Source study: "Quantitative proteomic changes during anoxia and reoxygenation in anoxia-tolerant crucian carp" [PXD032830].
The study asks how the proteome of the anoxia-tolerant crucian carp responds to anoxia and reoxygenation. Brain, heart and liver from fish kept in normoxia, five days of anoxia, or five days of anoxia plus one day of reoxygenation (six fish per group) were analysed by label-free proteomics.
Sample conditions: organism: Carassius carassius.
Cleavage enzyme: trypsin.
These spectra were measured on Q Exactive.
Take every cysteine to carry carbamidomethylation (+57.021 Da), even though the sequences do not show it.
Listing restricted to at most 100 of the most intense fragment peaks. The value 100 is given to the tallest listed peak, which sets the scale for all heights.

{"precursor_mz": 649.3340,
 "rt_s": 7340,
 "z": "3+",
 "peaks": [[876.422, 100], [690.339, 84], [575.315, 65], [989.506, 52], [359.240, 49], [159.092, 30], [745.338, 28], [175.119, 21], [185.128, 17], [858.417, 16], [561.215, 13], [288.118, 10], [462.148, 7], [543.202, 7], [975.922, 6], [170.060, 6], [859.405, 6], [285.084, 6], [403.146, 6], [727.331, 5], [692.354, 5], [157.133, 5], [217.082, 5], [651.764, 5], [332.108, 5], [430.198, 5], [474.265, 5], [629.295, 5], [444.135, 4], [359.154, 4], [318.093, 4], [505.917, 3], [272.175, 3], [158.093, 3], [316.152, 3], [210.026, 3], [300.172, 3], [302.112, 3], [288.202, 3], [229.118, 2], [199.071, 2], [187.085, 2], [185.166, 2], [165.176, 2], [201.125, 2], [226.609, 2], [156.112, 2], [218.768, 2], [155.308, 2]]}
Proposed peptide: IAVGSDSDLVIWDTDAIR
Confidence: 99%
Modifications: none; Chemical formula: C85H136N22O30; Error: +0.5 ppm; Matched intensity: 86%; Bonds covered: 11 of 17; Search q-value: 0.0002; Measured neutral mass: 1944.980 Da; Order not fixed by the main ion series: I1-A2, V3-D8
Peak assignments:
* 157.13 = a2
* 158.09 = y1-NH3
* 159.09 = Imm-W
* 175.12 = y1
* 185.13 = b2
* 199.07 = int. DT-H2O
* 201.13 = int. DL-CO
* 217.08 = int. DT
* 229.12 = int. DL
* 272.18 = int. IW-CO
* 288.12 = int. TDA
* 288.20 = y2
* 300.17 = int. IW
* 302.11 = int. WD
* 316.15 = int. SDL
* 318.09 = int. DSD
* 332.11 = int. DTD
* 359.15 = int. VGSD
* 359.24 = y3
* 403.15 = int. DTDA
* 430.20 = y7-NH3^2
* 474.27 = y4
* 575.32 = y5
* 690.34 = y6
* 727.33 = b8-H2O
* 745.34 = b8
* 858.42 = b9
* 876.42 = y7
* 989.51 = y8